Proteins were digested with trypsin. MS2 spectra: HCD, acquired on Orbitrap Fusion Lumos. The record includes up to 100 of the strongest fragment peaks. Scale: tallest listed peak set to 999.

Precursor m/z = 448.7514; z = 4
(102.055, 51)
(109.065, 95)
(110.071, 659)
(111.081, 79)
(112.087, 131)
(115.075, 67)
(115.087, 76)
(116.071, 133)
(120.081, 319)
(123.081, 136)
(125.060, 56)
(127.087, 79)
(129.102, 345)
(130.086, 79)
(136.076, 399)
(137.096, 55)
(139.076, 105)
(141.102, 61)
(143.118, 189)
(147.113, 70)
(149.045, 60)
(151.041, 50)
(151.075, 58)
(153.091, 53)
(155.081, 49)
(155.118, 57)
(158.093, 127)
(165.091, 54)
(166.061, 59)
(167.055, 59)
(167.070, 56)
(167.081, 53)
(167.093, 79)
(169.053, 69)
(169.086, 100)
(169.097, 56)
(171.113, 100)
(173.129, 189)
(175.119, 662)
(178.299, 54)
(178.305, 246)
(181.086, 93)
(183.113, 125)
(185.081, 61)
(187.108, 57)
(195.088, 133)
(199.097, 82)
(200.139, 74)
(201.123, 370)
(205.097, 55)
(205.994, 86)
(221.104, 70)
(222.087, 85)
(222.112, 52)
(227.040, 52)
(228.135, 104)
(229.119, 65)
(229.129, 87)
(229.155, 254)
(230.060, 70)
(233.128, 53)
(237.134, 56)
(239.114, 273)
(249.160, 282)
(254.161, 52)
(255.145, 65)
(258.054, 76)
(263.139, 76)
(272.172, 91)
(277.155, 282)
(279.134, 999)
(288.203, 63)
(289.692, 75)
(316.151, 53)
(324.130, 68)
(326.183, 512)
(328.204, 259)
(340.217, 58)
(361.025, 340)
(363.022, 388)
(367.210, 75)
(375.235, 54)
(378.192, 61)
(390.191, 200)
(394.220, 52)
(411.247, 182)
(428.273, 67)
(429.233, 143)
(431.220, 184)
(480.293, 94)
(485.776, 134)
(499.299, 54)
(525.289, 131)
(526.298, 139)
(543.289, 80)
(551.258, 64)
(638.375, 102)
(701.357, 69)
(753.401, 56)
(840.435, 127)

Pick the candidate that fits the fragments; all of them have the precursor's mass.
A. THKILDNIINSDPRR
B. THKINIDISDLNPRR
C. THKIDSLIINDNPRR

Choose B, THKINIDISDLNPRR.

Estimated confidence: firm, 99%
Interpreted peaks: 110.071 -> imm H | 112.087 -> imm R-NH3 | 158.093 -> y1-NH3+ | 175.119 -> y1+ | 221.104 -> b2-H2O+ | 239.114 -> b2+ | 316.151 -> int(DIS) | 328.204 -> y5++ | 367.210 -> b3+ | 411.247 -> y3-NH3+ | 428.273 -> y3+ | 429.233 -> y7++ | 480.293 -> b4+ | 485.776 -> y8++ | 525.289 -> y4-NH3+ | 543.289 -> y9++ | 638.375 -> y5-NH3+ | 753.401 -> y6-NH3+ | 840.435 -> y7-NH3+